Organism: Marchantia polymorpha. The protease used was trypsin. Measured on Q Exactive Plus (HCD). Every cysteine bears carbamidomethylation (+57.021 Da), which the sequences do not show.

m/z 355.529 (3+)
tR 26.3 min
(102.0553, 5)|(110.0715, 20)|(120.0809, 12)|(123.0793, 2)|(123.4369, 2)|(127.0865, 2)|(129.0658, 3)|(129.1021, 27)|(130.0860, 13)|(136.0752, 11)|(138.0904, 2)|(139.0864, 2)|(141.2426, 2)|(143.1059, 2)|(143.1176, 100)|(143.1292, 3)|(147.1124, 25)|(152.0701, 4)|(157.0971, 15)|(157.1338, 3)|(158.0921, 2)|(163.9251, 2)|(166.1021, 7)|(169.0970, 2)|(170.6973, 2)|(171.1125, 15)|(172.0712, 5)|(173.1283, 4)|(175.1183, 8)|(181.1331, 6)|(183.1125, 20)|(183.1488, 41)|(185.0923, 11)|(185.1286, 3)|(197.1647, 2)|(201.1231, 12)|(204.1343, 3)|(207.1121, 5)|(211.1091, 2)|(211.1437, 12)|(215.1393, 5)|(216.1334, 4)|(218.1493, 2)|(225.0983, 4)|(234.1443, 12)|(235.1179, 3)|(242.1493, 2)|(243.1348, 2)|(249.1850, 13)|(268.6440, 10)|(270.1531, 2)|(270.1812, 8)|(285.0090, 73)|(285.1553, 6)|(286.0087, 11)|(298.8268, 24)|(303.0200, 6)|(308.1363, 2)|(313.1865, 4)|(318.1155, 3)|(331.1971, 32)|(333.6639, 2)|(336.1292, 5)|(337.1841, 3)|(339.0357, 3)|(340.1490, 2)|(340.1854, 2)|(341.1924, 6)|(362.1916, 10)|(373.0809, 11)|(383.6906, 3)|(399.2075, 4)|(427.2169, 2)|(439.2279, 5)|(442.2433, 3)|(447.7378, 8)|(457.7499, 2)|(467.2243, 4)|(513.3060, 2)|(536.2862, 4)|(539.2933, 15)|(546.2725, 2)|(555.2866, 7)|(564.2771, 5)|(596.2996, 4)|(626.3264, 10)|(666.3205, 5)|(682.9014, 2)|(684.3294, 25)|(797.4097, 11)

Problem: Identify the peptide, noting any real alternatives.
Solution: GIPIESHPSK
Probability correct: 0.99
Competing matches: none found

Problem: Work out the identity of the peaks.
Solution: 102.0553 imm(E), 110.0715 imm(H), 129.1021 y1-H2O, 130.0860 y1-NH3, 143.1176 a2, 147.1124 y1, 157.0971 y3-H2O^2, 166.1021 y3^2, 171.1125 b2, 216.1334 y2-H2O, 234.1443 y2, 298.8268 y8^3, 313.1865 y3-H2O, 331.1971 y3, 333.6639 y6-H2O^2, 340.1854 internal-PIE, 399.2075 y7^2, 427.2169 internal-PIES, 439.2279 y8-NH3^2, 447.7378 y8^2, 467.2243 internal-IESH, 555.2866 y5, 564.2771 internal-PIESH, 666.3205 y6-H2O, 684.3294 y6, 797.4097 y7